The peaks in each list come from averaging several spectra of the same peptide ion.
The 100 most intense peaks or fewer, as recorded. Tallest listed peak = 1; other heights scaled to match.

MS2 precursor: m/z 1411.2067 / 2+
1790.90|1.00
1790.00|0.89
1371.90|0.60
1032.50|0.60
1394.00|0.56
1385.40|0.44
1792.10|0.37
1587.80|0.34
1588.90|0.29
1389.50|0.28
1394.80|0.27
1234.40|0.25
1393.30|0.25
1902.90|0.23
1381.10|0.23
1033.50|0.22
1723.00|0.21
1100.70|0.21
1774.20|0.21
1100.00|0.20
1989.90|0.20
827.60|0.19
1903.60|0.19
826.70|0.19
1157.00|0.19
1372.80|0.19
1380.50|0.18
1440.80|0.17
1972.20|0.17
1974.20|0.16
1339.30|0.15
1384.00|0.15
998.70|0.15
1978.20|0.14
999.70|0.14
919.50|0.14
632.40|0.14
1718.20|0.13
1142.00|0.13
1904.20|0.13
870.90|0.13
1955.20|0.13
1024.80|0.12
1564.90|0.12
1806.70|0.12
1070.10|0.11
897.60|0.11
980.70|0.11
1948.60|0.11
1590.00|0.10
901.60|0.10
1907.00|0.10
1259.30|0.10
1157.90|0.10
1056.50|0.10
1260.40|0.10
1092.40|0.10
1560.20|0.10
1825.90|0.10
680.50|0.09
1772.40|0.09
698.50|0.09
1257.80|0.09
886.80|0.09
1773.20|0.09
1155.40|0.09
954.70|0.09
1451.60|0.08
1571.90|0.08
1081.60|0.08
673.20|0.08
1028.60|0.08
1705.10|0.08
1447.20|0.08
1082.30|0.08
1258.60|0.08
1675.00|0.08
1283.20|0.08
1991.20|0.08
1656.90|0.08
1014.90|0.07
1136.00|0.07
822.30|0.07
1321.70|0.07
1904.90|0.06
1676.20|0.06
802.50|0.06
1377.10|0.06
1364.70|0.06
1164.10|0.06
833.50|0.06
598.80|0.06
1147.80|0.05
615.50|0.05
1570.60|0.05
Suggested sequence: VRELTVQATTGTNSESDLSSIQDEIK
Reliability: 0.99
Also possible: n/a
Modified residues: none
Monoisotopic mass: 2820.3989 Da
Protein: Flagellin (fliC, P04949)
Protein's organism: Escherichia coli
Order not fixed by the main ion series: V1-V6, S14-E15, S19-I21, Q22-K26
Peaks accounted for: 632.40 [y5], 919.50 [y8], 1032.50 [y9], 1147.80 [y10], 1564.90 [y14], 833.50 [y15++], 1723.00 [y16], 698.50 [b6], 826.70 [b7], 897.60 [b8], 998.70 [b9], 1157.00 [b11], 1257.80 [b12], 1371.90 [b13], 1587.80 [b15], 1675.00 [b16], 1790.00 [b17], 1902.90 [b18], 615.50 [y5-NH3], 901.60 [y8-H2O], 1705.10 [y16-H2O], 1907.00 [y18-H2O], 680.50 [b6-H2O], 980.70 [b9-H2O], 1081.60 [b10-H2O], 1440.80 [b14-H2O], 1656.90 [b16-H2O], 1972.20 [b19-H2O], 1033.50 [y9 13C], 1157.90 [b11 13C], 1372.80 [b13 13C], 1588.90 [b15 13C], 1676.20 [b16 13C], 1790.90 [b17 13C]

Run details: This one is from Escherichia coli. Note that fragmentation was by CID. Low-resolution MS/MS; allow 0.5 m/z on fragment masses.